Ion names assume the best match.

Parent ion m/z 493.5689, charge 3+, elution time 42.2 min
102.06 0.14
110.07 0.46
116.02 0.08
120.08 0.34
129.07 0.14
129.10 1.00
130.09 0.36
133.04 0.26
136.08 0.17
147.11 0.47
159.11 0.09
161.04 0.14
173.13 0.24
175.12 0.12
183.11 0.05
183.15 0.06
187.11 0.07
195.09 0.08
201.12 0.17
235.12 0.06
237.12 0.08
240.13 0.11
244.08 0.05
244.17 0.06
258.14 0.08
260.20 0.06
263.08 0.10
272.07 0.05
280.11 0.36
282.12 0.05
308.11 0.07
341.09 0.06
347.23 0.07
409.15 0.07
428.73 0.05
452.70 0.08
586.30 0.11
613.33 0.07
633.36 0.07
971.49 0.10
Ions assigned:
y1	147.11
y2	260.20
y3	347.23
y5	613.33
y7++	428.73
y8	971.49
y10++	586.30
b2	308.11
b3	409.15
y1-H2O	129.10
y1-NH3	130.09
a1	133.04
a2	280.11
TV-CO internal	173.13
TV-H2O internal	183.11
TV internal	201.12
KE-H2O internal	240.13
KE internal	258.14
E immonium	102.06
H immonium	110.07
F immonium	120.08
Peptide: C[Carbamidomethyl]FTVDDKEHSIK
Match confidence: very strong, 99%
Modified residues: carbamidomethylation on C1 | Molecular formula: C63H99N17O22S | Backbone bonds with an ion: 8 of 11 | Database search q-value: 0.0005 | Source protein: Complement factor B (CFB, P00751) | Neutral mass: 1477.685 Da

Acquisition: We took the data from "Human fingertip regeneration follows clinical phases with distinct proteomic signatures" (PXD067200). This sample is of Homo sapiens origin. Conditions of this sample: material: wound fluid; clinical group: fingertip amputation wound; treatment: silicone finger cap. Proteolysis was carried out with trypsin. Spectra from Q Exactive HF.